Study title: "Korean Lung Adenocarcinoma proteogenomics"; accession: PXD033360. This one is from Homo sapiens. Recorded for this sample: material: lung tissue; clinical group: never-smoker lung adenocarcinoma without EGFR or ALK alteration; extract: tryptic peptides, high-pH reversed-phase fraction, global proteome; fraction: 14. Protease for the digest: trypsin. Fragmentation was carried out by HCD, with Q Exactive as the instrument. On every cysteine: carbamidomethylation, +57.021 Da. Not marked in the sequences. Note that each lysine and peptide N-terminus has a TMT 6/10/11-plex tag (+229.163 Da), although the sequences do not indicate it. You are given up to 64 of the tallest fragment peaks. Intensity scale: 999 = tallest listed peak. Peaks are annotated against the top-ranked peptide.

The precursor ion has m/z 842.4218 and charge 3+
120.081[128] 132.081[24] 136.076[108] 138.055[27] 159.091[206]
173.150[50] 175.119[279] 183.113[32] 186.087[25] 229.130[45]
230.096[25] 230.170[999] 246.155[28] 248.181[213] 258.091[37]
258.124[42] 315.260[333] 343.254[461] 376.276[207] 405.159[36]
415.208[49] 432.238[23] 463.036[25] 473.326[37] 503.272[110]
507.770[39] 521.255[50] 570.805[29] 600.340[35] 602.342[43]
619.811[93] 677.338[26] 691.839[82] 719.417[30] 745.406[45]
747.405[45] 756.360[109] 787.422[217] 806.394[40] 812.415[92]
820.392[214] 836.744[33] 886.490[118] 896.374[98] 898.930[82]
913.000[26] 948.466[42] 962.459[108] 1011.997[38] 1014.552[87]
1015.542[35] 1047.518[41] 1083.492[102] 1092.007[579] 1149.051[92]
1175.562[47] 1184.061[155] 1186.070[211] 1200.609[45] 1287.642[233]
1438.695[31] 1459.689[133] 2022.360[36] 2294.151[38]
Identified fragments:
y(1)+ 175.119
y(2)+ 246.155
y(3)+ 432.238
y(4)+ 503.272
y(5)+ 602.342
y(7)+ 787.422
y(8)+ 886.490
y(9)+ 1014.552
y(11)+ 1200.609
y(12)+ 1287.642
y(14)+ 1459.689
y(19)++ 1092.007
b(1)+ 343.254
b(3)+ 600.340
b(4)+ 747.405
b(8)++ 619.811
b(10)++ 691.839
b(11)++ 756.360
b(12)++ 820.392
b(15)++ 962.459
b(16)++ 1011.997
b(17)++ 1047.518
y(2)-NH3+ 229.130
y(3)-NH3+ 415.208
y(19)-NH3++ 1083.492
a(1)+ 315.260
parent-NH3+++ 836.744
int. GQ 186.087
int. PC-CO 230.096
int. PC 258.091
int. AW 258.124
int. PCF 405.159
immonium F 120.081
immonium Y 136.076
immonium W 159.091
whole tag 230.170
Putative peptide: LPCFYRGDSGEQVGQVAWAR - confident, 99%
PTMs: only the fixed ones; Chemical formula: C109[13C]4H170N31[15N]O32S; Calculated monoisotopic mass: 2524.2484 Da; Error: -1.9 ppm; Share of listed intensity explained: 74%; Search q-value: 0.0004; Protein: Nectin-4 (NECTIN4, Q96NY8); Protein positions: 50-69; Taxon: Homo sapiens; Precursor neutral mass: 2524.244 Da; Residues whose order the peaks leave open: P2-C3, Y5-R6, G7-D8, G14-Q15